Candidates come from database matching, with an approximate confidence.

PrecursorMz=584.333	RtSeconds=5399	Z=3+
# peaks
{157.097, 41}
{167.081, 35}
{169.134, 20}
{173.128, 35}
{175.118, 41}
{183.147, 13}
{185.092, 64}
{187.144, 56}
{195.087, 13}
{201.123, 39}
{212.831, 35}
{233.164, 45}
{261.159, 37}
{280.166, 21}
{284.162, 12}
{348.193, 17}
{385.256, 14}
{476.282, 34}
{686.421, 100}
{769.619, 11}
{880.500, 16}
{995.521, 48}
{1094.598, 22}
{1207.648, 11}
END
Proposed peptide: VPSIFLVDGHPLTSLR (fairly high)
Modified residues: none; Molecular formula: C81H131N21O22; Matched intensity: 40%; Backbone bonds with an ion: 7 of 15
What each peak is: 169.134 [a_2], 175.118 [y_1], 284.162 [b_3], 348.193 [int(SIF)], 476.282 [y_4], 686.421 [y_6], 880.500 [y_8], 995.521 [y_9], 1094.598 [y_10]

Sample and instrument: The sample was prepared from Microbacterium sp. LEw-1055. Sample conditions: strain: Viu22. The digesting enzyme was trypsin. Instrument used: Q Exactive HF.